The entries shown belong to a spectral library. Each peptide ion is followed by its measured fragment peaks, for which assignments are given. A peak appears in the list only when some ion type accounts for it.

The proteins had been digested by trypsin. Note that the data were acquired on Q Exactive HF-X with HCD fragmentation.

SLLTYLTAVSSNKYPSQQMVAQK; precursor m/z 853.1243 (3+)
101.0726 Th, 0.11 = imm. Q; 104.0543 Th, 0.09 = imm. M;
129.1040 Th, 0.39 = y1-H2O+; 130.0880 Th, 0.12 = y1-NH3+;
136.0774 Th, 0.25 = imm. Y; 147.1145 Th, 0.34 = y1+;
173.1306 Th, 1.00 = a2+; 197.1306 Th, 0.14 = int(LT-H2O);
200.1054 Th, 0.13 = int(AQ); 201.1259 Th, 0.86 = b2+;
215.1422 Th, 0.11 = int(LT); 258.1468 Th, 0.11 = y2-NH3+;
265.1223 Th, 0.09 = int(TY); 275.1749 Th, 0.10 = y2+;
280.1522 Th, 0.10 = y5-NH3++; 314.2104 Th, 0.26 = b3+;
346.2134 Th, 0.31 = y3+; 378.2074 Th, 0.08 = int(LTY);
397.2508 Th, 0.19 = b4-H2O+; 415.2610 Th, 0.18 = b4+;
445.2841 Th, 0.11 = y4+; 508.7699 Th, 0.17 = y9++;
560.3192 Th, 0.16 = b5-H2O+; 576.3193 Th, 0.08 = y5+;
673.3935 Th, 0.07 = b6-H2O+; 704.3880 Th, 0.09 = y6+;
798.4055 Th, 0.18 = y14++; 847.9401 Th, 0.21 = y15++;
883.4579 Th, 0.21 = y16++; 919.4763 Th, 0.08 = y8+;
933.9860 Th, 0.51 = y17++; 990.5298 Th, 0.36 = y18++;
1016.5309 Th, 0.77 = y9+; 1072.0610 Th, 0.32 = y19++;
1122.5858 Th, 0.41 = y20++; 1179.1345 Th, 0.22 = y21++;
1179.6094 Th, 0.42 = y10+; 1595.8042 Th, 0.11 = y14+
Certainty: near certain, 99%

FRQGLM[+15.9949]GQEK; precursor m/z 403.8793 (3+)
101.0723 Th, 0.16 = imm. Q; 102.0564 Th, 0.13 = imm. E;
120.0827 Th, 0.59 = imm. F; 129.1042 Th, 0.92 = y1-H2O+;
130.0881 Th, 0.22 = y1-NH3+; 147.1147 Th, 0.64 = y1+;
258.1490 Th, 0.17 = y2-H2O+; 276.1578 Th, 0.18 = y2+;
287.1539 Th, 0.18 = b2-NH3+; 361.1864 Th, 0.38 = y6++;
375.1980 Th, 0.14 = b6++; 382.5462 Th, 1.00 = parent-CH4SO+++;
461.2389 Th, 0.56 = y4+; 472.2441 Th, 0.14 = b4-NH3+;
489.2636 Th, 0.80 = b4+; 544.2797 Th, 0.32 = y5-CH4SO+;
574.3572 Th, 0.21 = a5+; 602.3483 Th, 0.53 = b5+;
608.2809 Th, 0.57 = y5+; 749.3831 Th, 0.26 = b6+
Certainty: near certain, 98%

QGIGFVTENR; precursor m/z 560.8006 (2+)
101.0727 Th, 0.09 = a1+; 120.0825 Th, 0.37 = imm. F;
158.0943 Th, 0.10 = a2+; 168.0789 Th, 0.32 = b2-H2O+;
169.0630 Th, 0.06 = b2-NH3+; 175.1211 Th, 0.26 = y1+;
186.0897 Th, 0.31 = b2+; 271.1806 Th, 0.07 = a3+;
281.1638 Th, 0.10 = b3-H2O+; 282.1481 Th, 0.28 = b3-NH3+;
289.1653 Th, 0.23 = y2+; 299.1748 Th, 0.20 = b3+;
339.1704 Th, 0.33 = b4-NH3+; 418.2088 Th, 0.10 = y3+;
502.2326 Th, 0.06 = y4-NH3+; 503.2690 Th, 0.18 = b5+;
519.2582 Th, 0.62 = y4+; 551.7908 Th, 1.00 = parent-H2O++;
618.3269 Th, 0.67 = y5+; 765.3995 Th, 0.27 = y6+;
822.4201 Th, 0.94 = y7+; 935.5090 Th, 0.21 = y8+;
992.5284 Th, 0.15 = y9+
Certainty: near certain, 99%

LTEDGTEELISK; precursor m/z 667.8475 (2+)
102.0566 Th, 0.16 = imm. E; 129.1040 Th, 0.22 = y1-H2O+;
130.0882 Th, 0.09 = y1-NH3+; 147.1147 Th, 0.23 = y1+;
187.1465 Th, 1.00 = a2+; 197.1310 Th, 0.53 = b2-H2O+;
201.1259 Th, 0.17 = int(IS); 203.1052 Th, 0.23 = int(TE-CO);
213.0898 Th, 0.09 = int(TE-H2O); 215.1418 Th, 0.85 = b2+;
216.1390 Th, 0.08 = y2-H2O+; 227.0700 Th, 0.05 = int(ED-H2O);
231.1005 Th, 0.28 = int(TE); 234.1478 Th, 0.61 = y2+;
245.0811 Th, 0.05 = int(ED); 326.1749 Th, 0.26 = b3-H2O+;
346.1290 Th, 0.15 = int(TED); 347.2330 Th, 0.25 = y3+;
459.2093 Th, 0.06 = b4+; 460.3187 Th, 0.19 = y4+;
552.2623 Th, 0.10 = y10-NH3++; 589.3638 Th, 0.20 = y5+;
602.2977 Th, 0.08 = y11-H2O++; 611.3055 Th, 0.07 = y11++;
718.4089 Th, 0.21 = y6+; 819.4541 Th, 0.12 = y7+;
857.3548 Th, 0.06 = b8-H2O+; 876.4800 Th, 0.51 = y8+;
973.4924 Th, 0.08 = y9-H2O+; 991.5056 Th, 0.76 = y9+;
1102.5425 Th, 0.20 = y10-H2O+; 1120.5492 Th, 0.90 = y10+;
1203.5819 Th, 0.05 = y11-H2O+; 1221.5988 Th, 0.33 = y11+
Certainty: near certain, 99%

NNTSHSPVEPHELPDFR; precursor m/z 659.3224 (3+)
102.0566 Th, 0.04 = imm. E; 110.0729 Th, 0.11 = imm. H;
120.0825 Th, 0.06 = imm. F; 175.1212 Th, 0.11 = y1+;
207.1269 Th, 0.05 = int(PH-CO); 212.0691 Th, 0.06 = b2-NH3+;
225.1008 Th, 0.07 = int(SH); 227.1045 Th, 0.02 = int(EP);
229.0961 Th, 0.13 = b2+; 235.1220 Th, 0.12 = int(PH);
305.1643 Th, 0.02 = y2-NH3+; 312.1338 Th, 0.05 = b3-H2O+;
322.1913 Th, 1.00 = y2+; 330.1436 Th, 0.04 = b3+;
364.1662 Th, 0.04 = int(EPH); 399.1664 Th, 0.03 = b4-H2O+;
457.2343 Th, 0.09 = y7++; 477.2516 Th, 0.04 = int(PHEL);
496.7578 Th, 0.02 = y8-H2O++; 505.7627 Th, 0.29 = y8++;
526.2446 Th, 0.03 = a5+; 534.2735 Th, 0.13 = y4+;
537.2134 Th, 0.02 = b5-NH3+; 554.2387 Th, 0.04 = b5+;
561.2828 Th, 0.02 = y9-H2O++; 583.2914 Th, 0.02 = y15+++;
600.7807 Th, 0.07 = b11++; 621.3099 Th, 0.02 = y16+++;
624.2487 Th, 0.03 = b6-NH3+; 641.2725 Th, 0.11 = b6+;
647.3606 Th, 0.12 = y5+; 653.3182 Th, 0.04 = parent-H2O+++;
653.6487 Th, 0.12 = parent-NH3+++; 656.7908 Th, 0.03 = b12-NH3++;
665.3033 Th, 0.11 = b12++; 668.3459 Th, 0.08 = y11++;
689.3342 Th, 0.08 = int(PVEPHE); 711.8613 Th, 0.08 = y12++;
721.8454 Th, 0.06 = b13++; 771.3881 Th, 0.02 = y13-H2O++;
776.4036 Th, 0.18 = y6+; 780.3962 Th, 0.04 = y13++;
823.9099 Th, 0.04 = y14++; 827.8873 Th, 0.10 = b15++;
837.3933 Th, 0.04 = b8+; 874.4326 Th, 0.04 = y15++;
913.4645 Th, 0.06 = y7+; 948.4268 Th, 0.03 = b9-H2O+;
949.4170 Th, 0.03 = b9-NH3+; 966.4407 Th, 0.16 = b9+;
1010.5173 Th, 0.10 = y8+; 1335.6869 Th, 0.04 = y11+
Certainty: near certain, 99%